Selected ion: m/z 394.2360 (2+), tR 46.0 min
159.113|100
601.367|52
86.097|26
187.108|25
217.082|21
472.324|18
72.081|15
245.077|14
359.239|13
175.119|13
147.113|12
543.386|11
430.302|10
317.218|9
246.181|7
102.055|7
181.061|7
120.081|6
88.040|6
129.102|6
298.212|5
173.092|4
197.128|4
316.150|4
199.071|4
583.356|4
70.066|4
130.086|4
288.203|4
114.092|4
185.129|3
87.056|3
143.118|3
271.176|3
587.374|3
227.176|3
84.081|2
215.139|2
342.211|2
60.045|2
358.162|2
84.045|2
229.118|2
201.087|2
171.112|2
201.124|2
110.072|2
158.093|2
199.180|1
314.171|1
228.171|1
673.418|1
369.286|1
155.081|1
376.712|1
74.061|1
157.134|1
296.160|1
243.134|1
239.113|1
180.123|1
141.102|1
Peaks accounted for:
* 175.119 = y1
* 288.203 = y2
* 359.239 = y3
* 472.324 = y4
* 601.367 = y5
* 187.108 = b2
* 316.150 = b3
* 158.093 = y1-NH3
* 271.176 = y2-NH3
* 342.211 = y3-NH3
* 583.356 = y5-H2O
* 60.045 = a1
* 159.113 = a2
* 157.134 = int IA-CO
* 185.129 = int IA
* 201.124 = int VE-CO
* 215.139 = int EI-CO
* 229.118 = int VE
* 243.134 = int EI
* 296.160 = int EIA-H2O
* 298.212 = int IAL
* 314.171 = int EIA
* 72.081 = immonium V
* 84.045 = immonium E-H2O
* 86.097 = immonium L/I
* 102.055 = immonium E
Shortlist:
- SVEIALR - 98%
PTMs: none; Molecular formula: C34H62N10O11; Monoisotopic mass: 786.4600 Da; Precursor neutral mass: 786.457 Da; Order not shown by the fragments: S1-V2

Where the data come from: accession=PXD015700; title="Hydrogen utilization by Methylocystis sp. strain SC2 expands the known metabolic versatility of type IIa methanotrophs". Derived from Methylocystis hydrogenophila. Sample details: strain: SC2; material: cells. The proteins underwent trypsin digestion. Instrument for these spectra: Q Exactive.